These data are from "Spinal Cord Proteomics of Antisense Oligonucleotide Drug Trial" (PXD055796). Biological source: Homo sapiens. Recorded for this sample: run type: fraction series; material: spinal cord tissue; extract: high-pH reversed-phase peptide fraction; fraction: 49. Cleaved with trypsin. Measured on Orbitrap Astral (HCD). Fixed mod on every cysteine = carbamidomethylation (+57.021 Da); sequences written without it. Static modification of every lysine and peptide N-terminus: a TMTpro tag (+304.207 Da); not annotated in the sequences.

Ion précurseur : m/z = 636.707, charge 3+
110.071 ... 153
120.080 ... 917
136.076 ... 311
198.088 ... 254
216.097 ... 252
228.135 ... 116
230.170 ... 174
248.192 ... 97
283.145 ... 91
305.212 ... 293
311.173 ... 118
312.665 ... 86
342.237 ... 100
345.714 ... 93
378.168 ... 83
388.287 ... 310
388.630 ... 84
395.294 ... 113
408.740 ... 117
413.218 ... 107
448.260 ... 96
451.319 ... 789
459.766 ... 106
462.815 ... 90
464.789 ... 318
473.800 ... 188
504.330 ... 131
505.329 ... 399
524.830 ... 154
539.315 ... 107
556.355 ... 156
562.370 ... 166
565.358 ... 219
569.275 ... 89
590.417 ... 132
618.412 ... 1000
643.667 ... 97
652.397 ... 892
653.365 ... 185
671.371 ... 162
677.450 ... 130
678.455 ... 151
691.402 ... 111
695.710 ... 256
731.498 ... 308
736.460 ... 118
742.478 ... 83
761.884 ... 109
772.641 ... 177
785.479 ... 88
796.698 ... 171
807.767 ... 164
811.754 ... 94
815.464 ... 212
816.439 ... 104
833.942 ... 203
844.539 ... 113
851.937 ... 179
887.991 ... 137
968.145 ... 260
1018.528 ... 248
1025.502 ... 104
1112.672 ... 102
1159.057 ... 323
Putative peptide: SLIINTFYSNK
Posterior probability: 99%
Mods: only the fixed ones | Monoisotopic mass: 1907.1013 Da | Bonds covered: 7 of 10 | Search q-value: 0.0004 | Order not shown by the fragments: S1-L2, N5-F7
Fragment ions:
110.071 ... 153 <unassigned>
120.080 ... 917 <imm(F)>
136.076 ... 311 <imm(Y)>
198.088 ... 254 <unassigned>
216.097 ... 252 <unassigned>
228.135 ... 116 <unassigned>
230.170 ... 174 <unassigned>
248.192 ... 97 <unassigned>
283.145 ... 91 <unassigned>
305.212 ... 293 <whole tag>
311.173 ... 118 <unassigned>
312.665 ... 86 <unassigned>
342.237 ... 100 <unassigned>
345.714 ... 93 <unassigned>
378.168 ... 83 <unassigned>
388.287 ... 310 <unassigned>
388.630 ... 84 <unassigned>
395.294 ... 113 <unassigned>
408.740 ... 117 <unassigned>
413.218 ... 107 <unassigned>
448.260 ... 96 <unassigned>
451.319 ... 789 <y1>
459.766 ... 106 <unassigned>
462.815 ... 90 <unassigned>
464.789 ... 318 <unassigned>
473.800 ... 188 <unassigned>
504.330 ... 131 <unassigned>
505.329 ... 399 <b2>
524.830 ... 154 <unassigned>
539.315 ... 107 <unassigned>
556.355 ... 156 <unassigned>
562.370 ... 166 <unassigned>
565.358 ... 219 <y2>
569.275 ... 89 <unassigned>
590.417 ... 132 <a3>
618.412 ... 1000 <b3>
643.667 ... 97 <unassigned>
652.397 ... 892 <y3>
653.365 ... 185 <unassigned>
671.371 ... 162 <unassigned>
677.450 ... 130 <unassigned>
678.455 ... 151 <unassigned>
691.402 ... 111 <unassigned>
695.710 ... 256 <unassigned>
731.498 ... 308 <b4>
736.460 ... 118 <unassigned>
742.478 ... 83 <unassigned>
761.884 ... 109 <unassigned>
772.641 ... 177 <unassigned>
785.479 ... 88 <unassigned>
796.698 ... 171 <unassigned>
807.767 ... 164 <unassigned>
811.754 ... 94 <unassigned>
815.464 ... 212 <y4>
816.439 ... 104 <unassigned>
833.942 ... 203 <unassigned>
844.539 ... 113 <unassigned>
851.937 ... 179 <unassigned>
887.991 ... 137 <unassigned>
968.145 ... 260 <unassigned>
1018.528 ... 248 <unassigned>
1025.502 ... 104 <unassigned>
1112.672 ... 102 <unassigned>
1159.057 ... 323 <unassigned>